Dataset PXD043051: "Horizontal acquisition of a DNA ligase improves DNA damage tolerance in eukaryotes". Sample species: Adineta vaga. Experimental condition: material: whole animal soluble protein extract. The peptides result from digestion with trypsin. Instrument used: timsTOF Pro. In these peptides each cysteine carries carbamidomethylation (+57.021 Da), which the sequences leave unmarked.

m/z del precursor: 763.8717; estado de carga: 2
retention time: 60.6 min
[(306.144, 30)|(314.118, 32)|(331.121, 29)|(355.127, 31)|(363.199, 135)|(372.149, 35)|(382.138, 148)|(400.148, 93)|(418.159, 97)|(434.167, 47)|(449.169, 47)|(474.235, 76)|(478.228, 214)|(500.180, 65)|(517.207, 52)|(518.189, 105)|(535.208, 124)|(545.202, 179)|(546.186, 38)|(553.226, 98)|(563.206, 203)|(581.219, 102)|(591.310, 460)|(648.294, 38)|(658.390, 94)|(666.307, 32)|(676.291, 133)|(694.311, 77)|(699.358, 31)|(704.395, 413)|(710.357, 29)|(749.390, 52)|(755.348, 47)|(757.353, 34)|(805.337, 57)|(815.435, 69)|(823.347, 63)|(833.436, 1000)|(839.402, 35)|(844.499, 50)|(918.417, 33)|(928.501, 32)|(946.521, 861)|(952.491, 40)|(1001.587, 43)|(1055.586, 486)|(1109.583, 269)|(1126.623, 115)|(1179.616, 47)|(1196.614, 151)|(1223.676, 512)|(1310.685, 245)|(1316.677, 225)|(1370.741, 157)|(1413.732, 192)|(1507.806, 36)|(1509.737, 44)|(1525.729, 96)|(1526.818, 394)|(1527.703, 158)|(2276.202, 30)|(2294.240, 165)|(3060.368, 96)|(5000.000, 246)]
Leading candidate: ESNSYIEILDSTR
Match probability: 99%
Modifications: none
Mass error: +1.9 ppm
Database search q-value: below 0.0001
Neutral mass: 1525.729 Da
What each peak is: [(331.12, "b3"), (363.20, "y3"), (400.15, "b4-H2O"), (418.16, "b4"), (478.23, "y4"), (553.23, "a5"), (563.21, "b5-H2O"), (581.22, "b5"), (591.31, "y5"), (666.31, "a6"), (676.29, "b6-H2O"), (694.31, "b6"), (699.36, "y12++"), (704.40, "y6"), (755.35, "prec-NH3++"), (805.34, "b7-H2O"), (815.44, "y7-H2O"), (823.35, "b7"), (833.44, "y7"), (918.42, "b8-H2O"), (928.50, "y8-H2O"), (946.52, "y8"), (1109.58, "y9"), (1196.61, "y10")]